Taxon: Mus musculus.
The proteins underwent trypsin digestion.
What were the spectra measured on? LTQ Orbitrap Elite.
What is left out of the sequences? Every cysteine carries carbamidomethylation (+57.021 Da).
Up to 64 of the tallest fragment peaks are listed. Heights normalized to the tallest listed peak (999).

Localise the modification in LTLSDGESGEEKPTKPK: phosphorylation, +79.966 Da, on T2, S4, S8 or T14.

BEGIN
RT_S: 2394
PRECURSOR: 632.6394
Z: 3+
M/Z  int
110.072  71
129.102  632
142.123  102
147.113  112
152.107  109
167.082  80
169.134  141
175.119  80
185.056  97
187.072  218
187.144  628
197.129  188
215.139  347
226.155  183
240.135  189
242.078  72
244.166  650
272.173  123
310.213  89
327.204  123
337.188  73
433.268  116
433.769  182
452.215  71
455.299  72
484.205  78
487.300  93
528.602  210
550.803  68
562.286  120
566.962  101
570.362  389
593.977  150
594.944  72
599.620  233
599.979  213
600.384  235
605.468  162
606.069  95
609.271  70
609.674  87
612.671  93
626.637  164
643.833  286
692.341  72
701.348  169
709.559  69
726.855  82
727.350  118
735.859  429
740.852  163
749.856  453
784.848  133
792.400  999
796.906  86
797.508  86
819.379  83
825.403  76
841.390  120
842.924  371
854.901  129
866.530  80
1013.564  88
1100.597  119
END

Fits S4, not T2: b2 at 215.139, y14^2 at 784.848 and y15^2 at 841.390. When tested against y12^2 at 643.833, y13^2 at 701.348 and y10 at 1100.597, the placement at S4 holds and the placement at S8 does not. The observation of y5 at 570.362, y12^2 at 643.833 and y13^2 at 701.348 is consistent with S4 and inconsistent with T14. The modified residue is S4: LTLS[+79.9663]DGESGEEKPTKPK.

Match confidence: high
Fragment annotation: 792.400 -> y15-H3PO4^2, 244.166 -> y2, 129.102 -> y1-H2O, 187.144 -> a2, 735.859 -> y14-H3PO4^2, 570.362 -> y5, 842.924 -> y16-H3PO4^2, 215.139 -> b2, 643.833 -> y12^2, 187.072 -> int(GE), 599.979 -> parent-H3PO4^3, 197.129 -> b2-H2O, 226.155 -> y2-H2O, 701.348 -> y13^2, 626.637 -> parent-H2O^3, 784.848 -> y14^2, 327.204 -> int(KPT), 841.390 -> y15^2, 1100.597 -> y10, 147.113 -> y1, 310.213 -> b3-H2O, 1013.564 -> y9, 455.299 -> y4-H2O, 594.944 -> y16^3, 692.341 -> y13-H2O^2, 550.803 -> y10^2